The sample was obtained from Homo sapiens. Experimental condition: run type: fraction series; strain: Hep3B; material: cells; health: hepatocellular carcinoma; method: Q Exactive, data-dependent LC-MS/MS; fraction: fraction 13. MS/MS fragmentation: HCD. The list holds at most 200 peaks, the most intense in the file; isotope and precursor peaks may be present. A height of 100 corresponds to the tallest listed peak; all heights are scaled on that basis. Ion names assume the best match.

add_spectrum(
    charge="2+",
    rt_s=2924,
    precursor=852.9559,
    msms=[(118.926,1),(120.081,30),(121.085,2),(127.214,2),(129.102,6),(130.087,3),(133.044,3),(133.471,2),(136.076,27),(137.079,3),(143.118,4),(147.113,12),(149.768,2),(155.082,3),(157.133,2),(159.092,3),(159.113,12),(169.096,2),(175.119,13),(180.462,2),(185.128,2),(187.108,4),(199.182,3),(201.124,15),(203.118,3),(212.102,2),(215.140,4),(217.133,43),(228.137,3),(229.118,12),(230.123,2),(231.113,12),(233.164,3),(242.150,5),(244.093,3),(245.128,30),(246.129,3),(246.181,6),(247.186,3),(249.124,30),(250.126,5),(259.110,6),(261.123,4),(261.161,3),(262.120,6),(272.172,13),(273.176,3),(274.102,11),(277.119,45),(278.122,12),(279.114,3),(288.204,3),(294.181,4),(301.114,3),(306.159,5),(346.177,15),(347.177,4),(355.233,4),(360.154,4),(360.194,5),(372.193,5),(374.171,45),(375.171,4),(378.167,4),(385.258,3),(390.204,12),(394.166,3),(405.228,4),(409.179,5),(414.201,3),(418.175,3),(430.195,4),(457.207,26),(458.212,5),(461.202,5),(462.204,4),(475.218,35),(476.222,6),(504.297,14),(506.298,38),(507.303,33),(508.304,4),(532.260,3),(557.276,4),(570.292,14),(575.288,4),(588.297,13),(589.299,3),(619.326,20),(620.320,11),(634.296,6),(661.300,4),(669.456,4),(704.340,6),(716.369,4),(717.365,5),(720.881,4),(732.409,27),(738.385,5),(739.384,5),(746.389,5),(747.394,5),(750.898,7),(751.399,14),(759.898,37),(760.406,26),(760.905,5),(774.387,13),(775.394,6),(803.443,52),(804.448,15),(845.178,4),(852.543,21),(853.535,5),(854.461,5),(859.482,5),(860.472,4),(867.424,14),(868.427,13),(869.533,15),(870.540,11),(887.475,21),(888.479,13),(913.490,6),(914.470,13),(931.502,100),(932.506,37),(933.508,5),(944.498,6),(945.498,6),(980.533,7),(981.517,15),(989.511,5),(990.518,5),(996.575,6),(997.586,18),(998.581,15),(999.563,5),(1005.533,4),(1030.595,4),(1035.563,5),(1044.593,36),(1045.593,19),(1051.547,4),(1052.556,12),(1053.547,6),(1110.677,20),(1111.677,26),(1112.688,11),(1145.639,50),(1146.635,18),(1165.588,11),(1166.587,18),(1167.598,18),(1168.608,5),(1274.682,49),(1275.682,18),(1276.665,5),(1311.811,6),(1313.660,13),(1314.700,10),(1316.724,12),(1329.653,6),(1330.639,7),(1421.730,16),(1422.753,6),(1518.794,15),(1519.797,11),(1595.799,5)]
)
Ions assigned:
y8	931.502
y7	803.443
y10	1145.639
y11	1274.682
int(PFE)	374.171
y13(2+)	759.898
y8 M+1	932.506
y9	1044.593
int(PFET)	475.218
imm F	120.081
y6	732.409
y13(2+) M+1	760.406
y5	619.326
y9 M+1	1045.593
y11 M+1	1275.682
y10 M+1	1146.635
y12	1421.730
y7 M+1	804.448
y13	1518.794
y13-NH3(2+)	751.399
y4	504.297
y8-NH3	914.470
y1	175.119
a2	159.113
y13 M+1	1519.797
y13-H2O(2+)	750.898
int(PFET) M+1	476.222
y8-H2O	913.490
y8 M+2	933.508
y2	306.159
y13(2+) M+2	760.905
int(PFE) M+1	375.171
b2	187.108
int(FET)	378.167
y3	405.228
int(FET-H2O)	360.154
b2-H2O	169.096
imm F M+1	121.085
Proposed sequence: SVPFETIQALDVVMR
Est. probability: 0.99
PTMs: none
Molecular formula: C76H125N19O23S
Calculated mass: 1703.8916 Da
Mass error: +3.3 ppm
Explained intensity: 41%
Source protein: Protein argonaute-2 (AGO2, Q9UKV8)
Species: Homo sapiens